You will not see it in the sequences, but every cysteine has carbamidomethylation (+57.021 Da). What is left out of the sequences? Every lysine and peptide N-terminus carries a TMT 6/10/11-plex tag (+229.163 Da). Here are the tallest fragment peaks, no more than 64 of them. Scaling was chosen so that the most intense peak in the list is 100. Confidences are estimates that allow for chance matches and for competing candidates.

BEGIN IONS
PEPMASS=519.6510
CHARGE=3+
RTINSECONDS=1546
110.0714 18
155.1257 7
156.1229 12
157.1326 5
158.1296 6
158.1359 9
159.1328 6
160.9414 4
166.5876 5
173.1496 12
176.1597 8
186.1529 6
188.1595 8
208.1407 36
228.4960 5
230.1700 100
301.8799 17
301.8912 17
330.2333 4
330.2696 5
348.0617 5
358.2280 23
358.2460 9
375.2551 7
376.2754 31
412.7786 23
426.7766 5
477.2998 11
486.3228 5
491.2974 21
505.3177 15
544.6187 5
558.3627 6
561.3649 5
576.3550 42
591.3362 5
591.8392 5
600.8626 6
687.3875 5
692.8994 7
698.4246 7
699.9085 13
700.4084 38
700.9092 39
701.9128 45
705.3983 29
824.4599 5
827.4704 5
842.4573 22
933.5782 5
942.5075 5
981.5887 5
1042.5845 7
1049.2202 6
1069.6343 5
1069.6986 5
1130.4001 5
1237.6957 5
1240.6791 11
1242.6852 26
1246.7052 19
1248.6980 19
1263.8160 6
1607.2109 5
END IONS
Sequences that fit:
#1 QKHEAEK (high, 99%)
PTMs: only the fixed ones; Elemental formula: C60[13C]12H120N15[15N]3O19; Monoisotopic mass: 1555.9291 Da; Matched intensity: 39%; Precursor neutral mass: 1555.931 Da
Assignments: 376.2754 = y1, 505.3177 = y2, 576.3550 = y3, 705.3983 = y4, 842.4573 = y5, 358.2280 = b1, 358.2460 = b2 2+, 426.7766 = b3 2+, 981.5887 = b4, 491.2974 = b4 2+, 591.3362 = b6 2+, 687.3875 = y4-H2O, 330.2333 = a1, 110.0714 = immonium H, 230.1700 = cleaved tag, 591.8392 = b6 2+ iso1

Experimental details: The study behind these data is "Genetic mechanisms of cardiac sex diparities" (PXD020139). Source organism: Mus musculus. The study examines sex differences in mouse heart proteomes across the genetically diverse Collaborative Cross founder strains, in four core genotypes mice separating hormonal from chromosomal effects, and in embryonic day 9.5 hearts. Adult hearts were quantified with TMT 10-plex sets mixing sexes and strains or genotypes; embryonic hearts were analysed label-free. Sample details: material: heart; mixed conditions: sexes and strains or genotypes in one TMT set; fraction: 3. The proteins had been digested by trypsin. MS2 spectra: HCD, acquired on Q Exactive HF.